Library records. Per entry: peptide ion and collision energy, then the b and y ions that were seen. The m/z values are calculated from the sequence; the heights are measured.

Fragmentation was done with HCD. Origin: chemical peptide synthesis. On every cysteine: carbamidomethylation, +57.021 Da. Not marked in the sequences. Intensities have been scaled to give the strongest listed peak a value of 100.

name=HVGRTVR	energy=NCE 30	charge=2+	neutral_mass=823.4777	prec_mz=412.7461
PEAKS
175.119 100 y1, 237.135 72 b2, 294.682 9 y5^2, 344.217 22 y6^2, 588.358 42 y5
650.373 29 b6, 687.426 12 y6

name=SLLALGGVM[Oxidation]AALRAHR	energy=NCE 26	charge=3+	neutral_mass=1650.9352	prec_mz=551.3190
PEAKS
175.119 2 y1, 201.123 24 b2, 314.207 20 b3, 385.245 19 b4, 397.741 1 y7^2
471.259 2 y8^2, 498.329 5 b5, 520.793 2 y9^2, 549.303 16 y10^2, 555.350 1 b6
577.814 100 y11^2, 634.356 64 y12^2, 635.371 10 b13^2, 669.875 77 y13^2, 670.890 15 b14^2
726.417 54 y14^2

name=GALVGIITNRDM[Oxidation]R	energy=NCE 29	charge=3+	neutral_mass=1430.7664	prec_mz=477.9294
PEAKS
129.066 4 b2, 175.119 1 y1, 242.150 31 b3, 322.154 18 y2, 341.218 4 b4
354.166 1 y5^2, 398.240 1 b5, 404.690 2 y6^2, 437.181 1 y3, 461.232 7 y7^2
511.324 1 b6, 517.774 7 y8^2, 546.285 100 y9^2, 555.817 1 b11^2, 595.819 49 y10^2
652.361 11 y11^2, 808.373 1 y6